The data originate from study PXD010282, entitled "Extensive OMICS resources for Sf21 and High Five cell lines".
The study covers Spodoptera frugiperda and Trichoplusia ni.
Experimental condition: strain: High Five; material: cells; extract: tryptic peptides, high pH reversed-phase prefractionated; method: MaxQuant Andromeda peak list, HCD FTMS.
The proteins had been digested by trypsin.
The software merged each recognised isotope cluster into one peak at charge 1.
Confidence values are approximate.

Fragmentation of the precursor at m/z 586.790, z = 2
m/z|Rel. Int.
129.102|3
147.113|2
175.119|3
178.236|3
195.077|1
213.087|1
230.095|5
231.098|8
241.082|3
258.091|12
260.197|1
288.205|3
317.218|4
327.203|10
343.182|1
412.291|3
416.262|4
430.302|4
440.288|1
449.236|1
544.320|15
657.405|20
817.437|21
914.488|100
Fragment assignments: 175.119 -> y1+ +R, 288.205 -> y2+ +I, 416.262 -> y3+ +Q, 544.320 -> y4+ +Q, 657.405 -> y5+ +I, 817.437 -> y6+ +C[Carbamidomethyl], 914.488 -> y7+ +P, 449.236 -> y7-NH3++, 241.082 -> b2-H2O+, 231.098 -> a2+, 230.095 -> int(PC[Carbamidomethyl]-CO), 258.091 -> int(PC[Carbamidomethyl])
Assignment: EEPC[Carbamidomethyl]IQQIR
Confidence: 99%
Modifications: carbamidomethylation on C4
Calculated mass: 1171.5656 Da
Bond coverage: 7 of 8
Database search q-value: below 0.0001